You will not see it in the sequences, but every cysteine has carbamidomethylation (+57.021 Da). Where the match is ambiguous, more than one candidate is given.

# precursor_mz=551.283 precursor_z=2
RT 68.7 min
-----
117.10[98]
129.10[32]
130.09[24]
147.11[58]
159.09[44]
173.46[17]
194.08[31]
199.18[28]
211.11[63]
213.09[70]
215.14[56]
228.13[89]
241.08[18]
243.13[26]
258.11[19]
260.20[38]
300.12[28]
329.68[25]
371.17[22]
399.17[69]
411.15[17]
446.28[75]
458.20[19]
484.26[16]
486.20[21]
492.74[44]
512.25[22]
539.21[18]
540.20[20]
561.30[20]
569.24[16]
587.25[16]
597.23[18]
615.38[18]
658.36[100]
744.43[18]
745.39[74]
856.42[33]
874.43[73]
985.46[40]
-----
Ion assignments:
ion	m/z
y1 +K	147.11
y2 +L	260.20
y3 +W	446.28
y4 +D	561.30
y5 +P	658.36
y5²⁺	329.68
y6 +S	745.39
y7 +E	874.43
b2 +VQ	228.13
y1-H2O	129.10
y1-NH3	130.09
y7-H2O	856.42
y8-NH3	985.46
y8-H2O²⁺	492.74
b2-NH3	211.11
internal-PD	213.09
internal-QE	258.11
internal-SPD	300.12
internal-PDW	399.17
internal-SPDW	486.20
internal-PDWL	512.25
imm. W	159.09
Plausible peptides:
  VQESPDWLK, very strong, 99%
Molecular formula: C50H76N12O16; Theoretical neutral mass: 1100.5502 Da; Explained intensity: 69%; Cleavages seen: 7 of 8; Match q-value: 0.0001; Species: Fusobacterium nucleatum

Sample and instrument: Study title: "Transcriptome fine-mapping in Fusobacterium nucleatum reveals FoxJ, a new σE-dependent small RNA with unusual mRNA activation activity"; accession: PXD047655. The sample was taken from Fusobacterium nucleatum subsp. nucleatum ATCC 23726. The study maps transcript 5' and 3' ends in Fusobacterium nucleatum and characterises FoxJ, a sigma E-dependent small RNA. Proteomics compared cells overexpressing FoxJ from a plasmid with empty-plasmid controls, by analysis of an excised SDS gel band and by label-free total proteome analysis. Conditions of this sample: strain: ATCC 23726; material: cells; genome: NZ_CP028109.1. The proteins underwent trypsin digestion. Mass spectrometer Orbitrap Fusion, fragmentation HCD.